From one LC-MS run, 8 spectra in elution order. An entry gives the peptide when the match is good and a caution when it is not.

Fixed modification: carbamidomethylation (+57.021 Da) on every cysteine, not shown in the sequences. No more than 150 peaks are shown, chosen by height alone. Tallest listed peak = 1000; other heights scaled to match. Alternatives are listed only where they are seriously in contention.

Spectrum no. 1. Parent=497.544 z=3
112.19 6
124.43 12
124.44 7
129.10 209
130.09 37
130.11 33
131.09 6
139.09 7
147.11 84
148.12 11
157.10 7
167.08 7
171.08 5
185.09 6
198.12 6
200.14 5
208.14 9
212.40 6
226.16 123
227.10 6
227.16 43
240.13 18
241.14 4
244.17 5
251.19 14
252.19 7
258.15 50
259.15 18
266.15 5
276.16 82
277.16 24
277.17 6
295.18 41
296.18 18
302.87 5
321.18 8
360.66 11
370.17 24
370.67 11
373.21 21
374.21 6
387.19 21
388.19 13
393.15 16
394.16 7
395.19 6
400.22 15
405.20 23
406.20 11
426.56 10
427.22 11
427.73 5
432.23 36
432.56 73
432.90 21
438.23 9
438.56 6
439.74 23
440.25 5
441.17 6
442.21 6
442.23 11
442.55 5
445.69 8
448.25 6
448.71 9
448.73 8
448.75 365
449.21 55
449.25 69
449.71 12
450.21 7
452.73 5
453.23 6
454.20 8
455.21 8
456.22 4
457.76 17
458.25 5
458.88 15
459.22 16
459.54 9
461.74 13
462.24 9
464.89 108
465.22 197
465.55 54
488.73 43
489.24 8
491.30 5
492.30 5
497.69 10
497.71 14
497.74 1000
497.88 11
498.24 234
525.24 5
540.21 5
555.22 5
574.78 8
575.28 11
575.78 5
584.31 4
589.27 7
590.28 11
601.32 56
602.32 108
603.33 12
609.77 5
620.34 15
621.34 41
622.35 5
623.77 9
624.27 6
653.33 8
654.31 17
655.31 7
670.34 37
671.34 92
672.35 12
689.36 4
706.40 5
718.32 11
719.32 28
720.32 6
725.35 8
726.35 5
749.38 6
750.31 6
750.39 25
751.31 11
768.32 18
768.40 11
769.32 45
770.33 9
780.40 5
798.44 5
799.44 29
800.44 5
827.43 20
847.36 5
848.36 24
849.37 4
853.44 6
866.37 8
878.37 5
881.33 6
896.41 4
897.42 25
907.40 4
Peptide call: S[Phospho]PTKEEAKS[Phospho]PEK
Match confidence: moderate, 75%
Competing matches: SPT[Phospho]KEEAKS[Phospho]PEK (very low, 25%)
The site of the modification is ambiguous.
Measured neutral mass: 1489.610 Da
Fragment annotation, taking the likeliest candidate:
| m/z | ion |
|---|---|
| 129.10 | y1-18 |
| 130.09 | y1-17 |
| 130.11 | y1-18 13C |
| 131.09 | y1-17 13C |
| 147.11 | y1 |
| 148.12 | y1 13C |
| 167.08 | b2-98 |
| 258.15 | y2-18 |
| 259.15 | y2-18 13C |
| 276.16 | y2 |
| 277.16 | y2 13C |
| 321.18 | y6-98^2 |
| 370.17 | y6^2 |
| 370.67 | y6^2 13C |
| 373.21 | y3 |
| 374.21 | y3 13C |
| 427.22 | b8-98^2 |
| 427.73 | b8-98^2 13C |
| 442.23 | y4-98 |
| 464.89 | precursor-98^3 |
| 540.21 | y4 |
| 623.77 | b11-98^2 |
| 624.27 | b11-98^2 13C |
| 654.31 | b6-98 |
| 655.31 | b6-98 13C |
| 725.35 | b7-98 |
| 726.35 | b7-98 13C |
| 853.44 | b8-98 |

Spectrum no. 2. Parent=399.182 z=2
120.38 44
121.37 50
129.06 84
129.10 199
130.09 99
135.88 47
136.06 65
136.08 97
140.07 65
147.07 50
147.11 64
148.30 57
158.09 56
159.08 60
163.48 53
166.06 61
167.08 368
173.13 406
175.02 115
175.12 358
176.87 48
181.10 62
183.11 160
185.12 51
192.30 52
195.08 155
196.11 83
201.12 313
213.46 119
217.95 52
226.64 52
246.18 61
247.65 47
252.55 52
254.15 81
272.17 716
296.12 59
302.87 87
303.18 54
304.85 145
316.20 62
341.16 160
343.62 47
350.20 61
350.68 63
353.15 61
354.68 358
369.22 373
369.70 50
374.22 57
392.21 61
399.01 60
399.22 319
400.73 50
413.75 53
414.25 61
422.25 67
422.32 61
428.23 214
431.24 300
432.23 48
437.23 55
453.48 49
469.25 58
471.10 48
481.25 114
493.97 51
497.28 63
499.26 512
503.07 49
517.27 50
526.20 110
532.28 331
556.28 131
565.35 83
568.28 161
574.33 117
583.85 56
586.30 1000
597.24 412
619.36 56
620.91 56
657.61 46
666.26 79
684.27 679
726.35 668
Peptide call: LSASS[Phospho]PR
Match confidence: low, 60%
Competing matches: ISAS[Phospho]SPR (very low, 30%); LSAS[Phospho]SPR (very low, 10%)
Measured neutral mass: 796.349 Da
Fragment annotation, taking the likeliest candidate:
| m/z | ion |
|---|---|
| 158.09 | y1-17 |
| 159.08 | int SA |
| 173.13 | a2 |
| 175.12 | y1 |
| 183.11 | b2-18 |
| 201.12 | b2 |
| 254.15 | b3-18 |
| 272.17 | y2 |
| 428.23 | y4-98 |
| 499.26 | y5-98 |
| 526.20 | y4 |
| 586.30 | y6-98 |
| 597.24 | y5 |
| 666.26 | y6-18 |
| 684.27 | y6 |

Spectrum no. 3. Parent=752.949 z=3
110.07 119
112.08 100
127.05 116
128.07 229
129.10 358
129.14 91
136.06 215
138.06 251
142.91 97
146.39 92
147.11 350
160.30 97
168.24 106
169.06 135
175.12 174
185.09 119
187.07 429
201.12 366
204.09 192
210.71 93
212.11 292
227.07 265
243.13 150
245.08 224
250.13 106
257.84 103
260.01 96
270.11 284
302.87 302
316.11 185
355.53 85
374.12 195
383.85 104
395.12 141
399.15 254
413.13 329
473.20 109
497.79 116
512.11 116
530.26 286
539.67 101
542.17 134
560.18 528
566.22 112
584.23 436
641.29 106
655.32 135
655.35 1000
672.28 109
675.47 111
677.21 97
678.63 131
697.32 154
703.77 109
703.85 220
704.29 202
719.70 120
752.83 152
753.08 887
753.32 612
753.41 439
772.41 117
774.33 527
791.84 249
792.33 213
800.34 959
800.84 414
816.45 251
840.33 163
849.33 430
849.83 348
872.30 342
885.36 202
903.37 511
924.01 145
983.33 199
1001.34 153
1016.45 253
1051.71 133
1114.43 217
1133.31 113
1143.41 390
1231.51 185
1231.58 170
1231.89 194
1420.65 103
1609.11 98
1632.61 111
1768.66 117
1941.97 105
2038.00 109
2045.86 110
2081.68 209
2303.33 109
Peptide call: EDEGEPGDEGQLEDEGS[Phospho]QEK
Match confidence: high, 90%
Measured neutral mass: 2255.825 Da
Fragment annotation:
| m/z | ion |
|---|---|
| 129.10 | y1-18 |
| 147.11 | y1 |
| 227.07 | b2-18 |
| 245.08 | b2 |
| 270.11 | int PGD |
| 316.11 | int EGE |
| 374.12 | b3 |
| 399.15 | int EPGD |
| 413.13 | b4-18 |
| 530.26 | y5-98 |
| 542.17 | b5-18 |
| 560.18 | b5 |
| 584.23 | int PGDEGQ |
| 774.33 | y7-98 |
| 800.34 | y15-98^2 |
| 800.84 | y15-98^2 13C |
| 840.33 | y15-18^2 |
| 849.33 | y15^2 |
| 849.83 | y15^2 13C |
| 872.30 | y7 |
| 903.37 | y8-98 |
| 983.33 | y8-18 |
| 1001.34 | y8 |
| 1016.45 | y9-98 |
| 1114.43 | y9 |
| 1143.41 | b11 |

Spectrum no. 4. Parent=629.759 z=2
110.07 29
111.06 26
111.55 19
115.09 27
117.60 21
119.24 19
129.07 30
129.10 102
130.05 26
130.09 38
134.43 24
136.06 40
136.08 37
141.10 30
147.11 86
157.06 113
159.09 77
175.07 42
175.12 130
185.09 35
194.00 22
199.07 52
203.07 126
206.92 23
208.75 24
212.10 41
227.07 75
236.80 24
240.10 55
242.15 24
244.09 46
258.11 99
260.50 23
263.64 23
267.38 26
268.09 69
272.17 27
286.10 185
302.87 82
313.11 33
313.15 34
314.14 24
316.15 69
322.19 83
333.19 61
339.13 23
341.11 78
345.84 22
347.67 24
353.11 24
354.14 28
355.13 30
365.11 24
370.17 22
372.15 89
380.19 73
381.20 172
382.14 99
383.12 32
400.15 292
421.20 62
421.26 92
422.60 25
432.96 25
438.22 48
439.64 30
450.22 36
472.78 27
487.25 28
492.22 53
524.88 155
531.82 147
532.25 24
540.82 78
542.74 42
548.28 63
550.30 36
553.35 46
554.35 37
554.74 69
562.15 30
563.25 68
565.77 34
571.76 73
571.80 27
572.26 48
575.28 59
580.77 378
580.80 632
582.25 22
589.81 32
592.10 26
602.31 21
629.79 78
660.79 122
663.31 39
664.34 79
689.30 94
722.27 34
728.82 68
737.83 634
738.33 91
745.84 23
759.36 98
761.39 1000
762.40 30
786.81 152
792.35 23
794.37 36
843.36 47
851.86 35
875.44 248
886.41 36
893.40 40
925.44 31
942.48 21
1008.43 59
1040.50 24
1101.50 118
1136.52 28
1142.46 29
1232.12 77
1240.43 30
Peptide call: SS[Phospho]ENPNEVFR
Match confidence: low, 55%
Competing matches: S[Phospho]SENPNEVFR (low, 45%)
The site of the modification is ambiguous.
Measured neutral mass: 1257.503 Da
Fragment annotation, taking the likeliest candidate:
| m/z | ion |
|---|---|
| 157.06 | b2-98 |
| 175.12 | y1 |
| 286.10 | b3-98 |
| 322.19 | y2 |
| 381.20 | y6^2 |
| 400.15 | b4-98 |
| 421.26 | y3 |
| 438.22 | y7^2 |
| 550.30 | y4 |
| 580.77 | precursor-98^2 |
| 664.34 | y5 |
| 761.39 | y6 |
| 762.40 | y6 13C |
| 875.44 | y7 |

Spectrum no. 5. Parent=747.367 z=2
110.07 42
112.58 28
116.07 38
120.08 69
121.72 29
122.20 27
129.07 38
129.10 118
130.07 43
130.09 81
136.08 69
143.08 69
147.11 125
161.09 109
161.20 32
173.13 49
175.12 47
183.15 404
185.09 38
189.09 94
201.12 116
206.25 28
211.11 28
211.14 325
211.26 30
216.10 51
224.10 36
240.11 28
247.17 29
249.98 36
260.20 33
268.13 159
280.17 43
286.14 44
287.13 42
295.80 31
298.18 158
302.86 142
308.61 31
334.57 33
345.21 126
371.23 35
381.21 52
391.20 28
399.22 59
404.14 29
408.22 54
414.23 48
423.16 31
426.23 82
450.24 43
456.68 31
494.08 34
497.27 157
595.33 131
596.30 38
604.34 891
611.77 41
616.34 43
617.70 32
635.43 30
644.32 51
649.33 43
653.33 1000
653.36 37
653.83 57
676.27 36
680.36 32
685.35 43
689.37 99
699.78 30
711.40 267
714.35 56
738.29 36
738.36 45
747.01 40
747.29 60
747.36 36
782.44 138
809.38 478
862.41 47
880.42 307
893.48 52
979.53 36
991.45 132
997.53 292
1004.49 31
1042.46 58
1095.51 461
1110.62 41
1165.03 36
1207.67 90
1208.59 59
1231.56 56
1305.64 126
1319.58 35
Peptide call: STPLSQAPSLS[Phospho]PTK
Match confidence: high, 95%
Measured neutral mass: 1492.719 Da
Fragment annotation:
| m/z | ion |
|---|---|
| 129.10 | y1-18 |
| 130.09 | y1-17 |
| 147.11 | y1 |
| 161.09 | a2 |
| 173.13 | int LS-28 |
| 183.15 | int PL-28 |
| 185.09 | int PS |
| 189.09 | b2 |
| 201.12 | int LS |
| 211.14 | int PL |
| 216.10 | int SQ |
| 268.13 | b3-18 |
| 280.17 | int PLS-18 |
| 286.14 | b3 |
| 287.13 | int SQA |
| 298.18 | int PLS |
| 345.21 | y3 |
| 371.23 | a4 |
| 381.21 | b4-18 |
| 399.22 | b4 |
| 414.23 | y4-98 |
| 426.23 | int PLSQ |
| 497.27 | int PLSQA |
| 596.30 | b6-18 |
| 604.34 | y12-98^2 |
| 644.32 | y12-18^2 |
| 653.33 | y12^2 |
| 653.83 | y12^2 13C |
| 685.35 | b7 |
| 711.40 | y7-98 |
| 738.36 | precursor-18^2 |
| 782.44 | y8-98 |
| 809.38 | y7 |
| 862.41 | y8-18 |
| 880.42 | y8 |
| 991.45 | y9-17 |
| 997.53 | y10-98 |
| 1095.51 | y10 |
| 1110.62 | y11-98 |
| 1207.67 | y12-98 |
| 1208.59 | y11 |
| 1305.64 | y12 |

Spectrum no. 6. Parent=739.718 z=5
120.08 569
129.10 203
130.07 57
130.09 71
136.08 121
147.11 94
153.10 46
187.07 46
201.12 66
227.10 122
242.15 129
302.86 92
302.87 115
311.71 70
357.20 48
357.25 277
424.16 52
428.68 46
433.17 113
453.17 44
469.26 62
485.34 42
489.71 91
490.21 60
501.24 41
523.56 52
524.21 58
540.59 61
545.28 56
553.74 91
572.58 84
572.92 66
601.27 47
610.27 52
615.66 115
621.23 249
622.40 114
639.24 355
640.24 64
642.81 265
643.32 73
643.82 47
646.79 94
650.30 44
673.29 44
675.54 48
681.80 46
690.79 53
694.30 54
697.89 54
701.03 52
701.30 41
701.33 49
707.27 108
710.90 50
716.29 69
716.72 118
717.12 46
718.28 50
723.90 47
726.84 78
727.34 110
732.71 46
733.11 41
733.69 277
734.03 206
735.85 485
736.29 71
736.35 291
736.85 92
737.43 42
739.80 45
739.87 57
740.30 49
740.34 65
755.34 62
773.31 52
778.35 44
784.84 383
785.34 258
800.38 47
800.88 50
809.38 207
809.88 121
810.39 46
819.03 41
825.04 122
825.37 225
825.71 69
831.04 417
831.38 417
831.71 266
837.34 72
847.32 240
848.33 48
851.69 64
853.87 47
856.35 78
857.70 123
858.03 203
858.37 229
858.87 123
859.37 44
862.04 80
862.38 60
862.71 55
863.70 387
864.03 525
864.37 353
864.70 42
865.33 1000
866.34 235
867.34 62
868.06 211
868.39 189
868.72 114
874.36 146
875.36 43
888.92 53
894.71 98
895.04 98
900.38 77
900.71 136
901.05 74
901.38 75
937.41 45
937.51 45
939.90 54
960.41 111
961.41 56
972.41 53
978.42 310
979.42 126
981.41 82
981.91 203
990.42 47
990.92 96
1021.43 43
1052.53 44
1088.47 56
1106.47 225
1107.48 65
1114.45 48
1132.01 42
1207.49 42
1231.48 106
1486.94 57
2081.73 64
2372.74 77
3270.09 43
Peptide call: EDAHADPEIQPMKEDDGTFGEYS[Phospho]DAEDHKPLK
Match confidence: very high, 99%
Measured neutral mass: 3693.554 Da
Fragment annotation:
| m/z | ion |
|---|---|
| 120.08 | immonium F |
| 129.10 | y1-18 |
| 130.09 | y1-17 |
| 136.08 | immonium Y |
| 147.11 | y1 |
| 187.07 | int DA |
| 227.10 | int PE |
| 242.15 | int IQ |
| 311.71 | y5^2 |
| 357.20 | int PMK |
| 357.25 | y3 |
| 424.16 | b8-18^2 |
| 433.17 | b8^2 |
| 453.17 | b4 |
| 469.26 | y8^2 |
| 485.34 | y4 |
| 489.71 | b9^2 |
| 490.21 | b9^2 13C |
| 523.56 | y13^3 |
| 524.21 | b5 |
| 553.74 | b10^2 |
| 572.58 | y14^3 |
| 572.92 | y14^3 13C |
| 601.27 | y10-18^2 |
| 610.27 | y10^2 |
| 621.23 | b6-18 |
| 622.40 | y5 |
| 639.24 | b6 |
| 640.24 | b6 13C |
| 642.81 | y11-98^2 |
| 643.32 | y11-98^2 13C |
| 643.82 | y11-98^2 13C2 |
| 716.29 | int PMKEDD |
| 718.28 | b7-18 |
| 735.85 | y13-98^2 |
| 736.29 | b7 |
| 736.35 | y13-98^2 13C |
| 736.85 | y13-98^2 13C2 |
| 737.43 | y6 |
| 784.84 | y13^2 |
| 785.34 | y13^2 13C |
| 809.38 | y14-98^2 |
| 809.88 | y14-98^2 13C |
| 810.39 | y14-98^2 13C2 |
| 837.34 | a8 |
| 847.32 | b8-18 |
| 848.33 | b8-18 13C |
| 853.87 | b15^2 |
| 863.70 | y22^3 |
| 864.03 | y22^3 13C |
| 864.37 | y22^3 13C2 |
| 864.70 | y22^3 13C3 |
| 865.33 | b8 |
| 866.34 | b8 13C |
| 867.34 | b8 13C2 |
| 900.38 | y15-17^2 |
| 937.41 | y16^2 |
| 937.51 | y8 |
| 939.90 | b17^2 |
| 960.41 | b9-18 |
| 961.41 | b9-18 13C |
| 978.42 | b9 |
| 979.42 | b9 13C |
| 981.41 | b18-18^2 |
| 981.91 | b18-17^2 |
| 990.42 | b18^2 |
| 990.92 | b18^2 13C |
| 1052.53 | y9 |
| 1088.47 | b10-18 |
| 1106.47 | b10 |
| 1107.48 | b10 13C |
| 1132.01 | y20-98^2 |

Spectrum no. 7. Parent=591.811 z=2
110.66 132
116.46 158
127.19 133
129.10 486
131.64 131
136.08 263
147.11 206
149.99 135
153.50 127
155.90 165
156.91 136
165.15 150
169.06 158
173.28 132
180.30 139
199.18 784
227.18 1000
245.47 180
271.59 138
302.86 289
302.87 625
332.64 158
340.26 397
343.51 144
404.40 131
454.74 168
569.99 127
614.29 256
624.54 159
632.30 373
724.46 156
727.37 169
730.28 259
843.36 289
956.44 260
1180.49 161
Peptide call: LLLLGTS[Phospho]NSGK
Match confidence: very low, 35%
Competing matches: LLLLGTSNS[Phospho]GK (very low, 35%); LLLLGT[Phospho]SNSGK (very low, 20%)
The site of the modification is ambiguous.
Measured neutral mass: 1181.607 Da
Fragment annotation, taking the likeliest candidate:
| m/z | ion |
|---|---|
| 129.10 | y1-18 |
| 147.11 | y1 |
| 199.18 | a2 |
| 227.18 | b2 |
| 340.26 | b3 |
| 632.30 | y7-98 |
| 730.28 | y7 |
| 843.36 | y8 |
| 956.44 | y9 |

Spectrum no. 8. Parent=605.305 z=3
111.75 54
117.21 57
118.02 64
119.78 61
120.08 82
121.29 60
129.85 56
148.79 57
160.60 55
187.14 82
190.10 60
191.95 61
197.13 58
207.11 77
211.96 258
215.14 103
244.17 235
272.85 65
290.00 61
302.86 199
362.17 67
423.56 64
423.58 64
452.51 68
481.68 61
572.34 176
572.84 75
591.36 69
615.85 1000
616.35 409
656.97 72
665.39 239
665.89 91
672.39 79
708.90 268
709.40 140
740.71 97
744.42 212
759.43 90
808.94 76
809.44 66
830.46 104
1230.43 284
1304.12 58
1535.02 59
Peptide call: ITFT[Phospho]PSSGIASEVTVPK
Match confidence: low, 55%
Competing matches: ITFTPS[Phospho]SGIASEVTVPK (very low, 20%); ITFTPSS[Phospho]GIASEVTVPK (very low, 15%)
The site of the modification is ambiguous.
Measured neutral mass: 1812.893 Da
Fragment annotation, taking the likeliest candidate:
| m/z | ion |
|---|---|
| 120.08 | immonium F |
| 187.14 | a2 |
| 197.13 | b2-18 |
| 215.14 | b2 |
| 244.17 | y2 |
| 672.39 | y6 |
| 759.43 | y7 |
| 830.46 | y8 |

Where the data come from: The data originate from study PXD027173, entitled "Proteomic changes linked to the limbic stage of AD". organism=Homo sapiens. Postmortem brain regions affected in the limbic stage of Alzheimer's disease (Braak III-IV) were compared with control brains by global proteomics, acetylation stoichiometry and phosphoproteomics. The regions are total hippocampus, CA1, entorhinal cortex and perirhinal cortex. Only 7 runs are deposited here, all from Alzheimer's disease tissue, mostly phosphoproteome runs. Sample details: material: brain tissue, entorhinal cortex; clinical group: Alzheimer's disease (Braak stage III-IV); extract: Fe(III)-IMAC phosphopeptide enrichment. The proteins underwent trypsin digestion. MS2 spectra: HCD, acquired on Q Exactive HF.